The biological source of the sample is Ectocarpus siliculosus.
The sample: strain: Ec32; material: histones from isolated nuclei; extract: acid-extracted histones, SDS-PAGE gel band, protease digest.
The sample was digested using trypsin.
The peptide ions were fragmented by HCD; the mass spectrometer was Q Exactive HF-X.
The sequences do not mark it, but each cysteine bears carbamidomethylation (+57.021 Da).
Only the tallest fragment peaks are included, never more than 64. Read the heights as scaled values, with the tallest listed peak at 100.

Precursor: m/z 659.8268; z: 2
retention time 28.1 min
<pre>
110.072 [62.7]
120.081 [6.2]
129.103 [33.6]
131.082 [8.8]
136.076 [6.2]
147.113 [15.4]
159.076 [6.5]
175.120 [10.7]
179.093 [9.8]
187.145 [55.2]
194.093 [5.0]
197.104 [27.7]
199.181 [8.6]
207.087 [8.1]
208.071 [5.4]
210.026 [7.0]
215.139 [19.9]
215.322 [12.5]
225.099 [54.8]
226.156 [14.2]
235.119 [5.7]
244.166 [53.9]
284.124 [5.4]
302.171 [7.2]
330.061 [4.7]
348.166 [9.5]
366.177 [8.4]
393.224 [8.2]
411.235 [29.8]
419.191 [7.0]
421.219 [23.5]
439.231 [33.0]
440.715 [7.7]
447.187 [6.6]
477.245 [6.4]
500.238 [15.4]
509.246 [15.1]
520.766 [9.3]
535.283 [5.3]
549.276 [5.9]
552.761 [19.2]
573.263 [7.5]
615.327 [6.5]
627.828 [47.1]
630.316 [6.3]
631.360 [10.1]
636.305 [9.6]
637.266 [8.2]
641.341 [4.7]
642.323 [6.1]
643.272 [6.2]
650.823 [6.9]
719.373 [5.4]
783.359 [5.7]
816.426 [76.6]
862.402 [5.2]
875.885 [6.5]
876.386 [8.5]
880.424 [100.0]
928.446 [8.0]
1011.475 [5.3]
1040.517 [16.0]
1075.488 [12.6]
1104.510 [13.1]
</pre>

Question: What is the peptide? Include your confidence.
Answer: TISHPFSTGM[+15.9949]PK [99%]

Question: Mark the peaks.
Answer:
147.113,y1
244.166,y2
549.276,y5
636.305,y6
880.424,y8
440.715,y8^2+
509.246,y9^2+
1104.510,y10
552.761,y10^2+
215.139,b2
302.171,b3
439.231,b4
928.446,b9
1075.488,b10
129.103,y1-H2O
226.156,y2-H2O
719.373,y7-CH4SO
816.426,y8-CH4SO
477.245,y9-CH4SO^2+
500.238,y9-H2O^2+
1040.517,y10-CH4SO
520.766,y10-CH4SO^2+
421.219,b4-H2O
187.145,a2
411.235,a4
627.828,prec-CH4SO^2+
650.823,prec-H2O^2+
131.082,internal-TG-CO
159.076,internal-TG
197.104,internal-SH-CO
207.087,internal-SH-H2O
225.099,internal-SH
235.119,internal-HP
637.266,internal-PFSTGM[+15.9949]
110.072,immonium H
120.081,immonium F

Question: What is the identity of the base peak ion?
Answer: Peak at m/z 880.424, assigned y8: the last 8 residues (PFSTGMPK), charge 1+.